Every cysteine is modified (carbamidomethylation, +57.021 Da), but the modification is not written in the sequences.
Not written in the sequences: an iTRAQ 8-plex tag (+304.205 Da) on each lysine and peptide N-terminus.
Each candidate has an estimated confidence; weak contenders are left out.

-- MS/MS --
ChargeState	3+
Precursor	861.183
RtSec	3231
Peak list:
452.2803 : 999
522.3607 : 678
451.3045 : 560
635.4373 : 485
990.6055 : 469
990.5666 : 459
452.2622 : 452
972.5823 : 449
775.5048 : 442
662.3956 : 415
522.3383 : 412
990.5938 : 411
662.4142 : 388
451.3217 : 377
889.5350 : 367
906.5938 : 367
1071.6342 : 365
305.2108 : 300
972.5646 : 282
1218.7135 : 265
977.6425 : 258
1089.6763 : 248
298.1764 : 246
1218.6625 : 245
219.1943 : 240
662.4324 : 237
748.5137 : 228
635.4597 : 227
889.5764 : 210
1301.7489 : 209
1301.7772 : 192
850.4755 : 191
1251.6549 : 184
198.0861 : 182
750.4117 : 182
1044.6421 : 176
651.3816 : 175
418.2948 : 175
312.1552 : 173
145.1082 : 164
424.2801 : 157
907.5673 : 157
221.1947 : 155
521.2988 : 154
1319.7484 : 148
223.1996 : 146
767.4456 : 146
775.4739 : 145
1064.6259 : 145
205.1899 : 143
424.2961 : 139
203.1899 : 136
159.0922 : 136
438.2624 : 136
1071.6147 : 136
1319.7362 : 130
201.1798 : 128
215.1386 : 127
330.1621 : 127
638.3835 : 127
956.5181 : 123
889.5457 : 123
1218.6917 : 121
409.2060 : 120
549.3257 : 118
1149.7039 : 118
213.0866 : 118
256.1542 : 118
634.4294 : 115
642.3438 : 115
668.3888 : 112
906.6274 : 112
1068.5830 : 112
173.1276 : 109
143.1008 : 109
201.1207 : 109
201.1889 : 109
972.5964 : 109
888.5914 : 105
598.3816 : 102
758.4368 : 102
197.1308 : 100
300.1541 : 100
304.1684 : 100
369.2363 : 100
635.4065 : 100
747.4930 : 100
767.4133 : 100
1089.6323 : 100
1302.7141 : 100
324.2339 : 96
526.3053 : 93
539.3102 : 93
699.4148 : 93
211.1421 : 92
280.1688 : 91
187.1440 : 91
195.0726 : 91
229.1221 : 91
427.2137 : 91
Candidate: FPLLNTVETLTAAGTLIAK, 0.99
Formula: C105[13C]14H201N27[15N]2O33
Cleavages seen: 16 of 18
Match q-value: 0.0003
From protein: Rho GTPase activating protein 45 (ARHGAP45, A0ABI8AA57)
Protein's organism: Felis catus
Measured neutral mass: 2580.527 Da
Residues whose order the peaks leave open: T11-A12, G14-T15
Fragment assignments:
- 451.32: y1
- 522.36: y2
- 635.44: y3
- 748.51: y4
- 906.59: y6
- 977.64: y7
- 1149.70: y9
- 452.28: b1
- 549.33: b2
- 662.41: b3
- 775.50: b4
- 889.55: b5
- 990.59: b6
- 1089.68: b7
- 1218.71: b8
- 1319.75: b9
- 888.59: y6-18
- 889.58: y6-17
- 972.58: b6-18
- 1071.63: b7-18
- 1301.75: b9-18
- 1302.71: b9-17
- 424.28: a1
- 634.43: a3
- 638.38: int PLLNTV
- 305.21: intact tag

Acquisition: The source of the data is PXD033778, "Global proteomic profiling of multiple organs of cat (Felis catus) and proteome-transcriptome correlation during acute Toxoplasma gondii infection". The sample material stems from Felis catus. Sample conditions: time: 7 days post-infection. Digest: trypsin. The data come from TripleTOF 5600.